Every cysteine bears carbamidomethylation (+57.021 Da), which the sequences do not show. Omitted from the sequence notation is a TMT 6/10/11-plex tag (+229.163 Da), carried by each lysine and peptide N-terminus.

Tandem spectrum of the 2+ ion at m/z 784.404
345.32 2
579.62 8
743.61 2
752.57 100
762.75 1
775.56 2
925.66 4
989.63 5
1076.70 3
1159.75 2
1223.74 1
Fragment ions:
* 579.62 = y_5
* 1223.74 = y_11
* 345.32 = b_1 +D
* 989.63 = b_7
Possible sequences:
1) DM(+15.99)PATIDSVFAR | probable
Theoretical neutral mass: 1566.7915 Da
Intensity explained: 13%
Backbone bonds with an ion: 2 of 11
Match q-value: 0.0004
Protein match: Nebulette (Nebl, Q0II04)
Residues: 104-115
Protein's organism: Mus musculus
Measured neutral mass: 1566.793 Da
Order not fixed by the main ion series: M2-D7, S8-R12

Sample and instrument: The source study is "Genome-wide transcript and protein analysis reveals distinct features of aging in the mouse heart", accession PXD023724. The sample material stems from Mus musculus. Sample details: strain: Diversity Outbred; material: heart; mixed in run: 10 mice of ages 6, 12 and 18 months, both sexes. Proteins were digested with trypsin. Data were collected with CID fragmentation on Orbitrap Fusion. Low-resolution MS/MS; allow 0.5 m/z on fragment masses.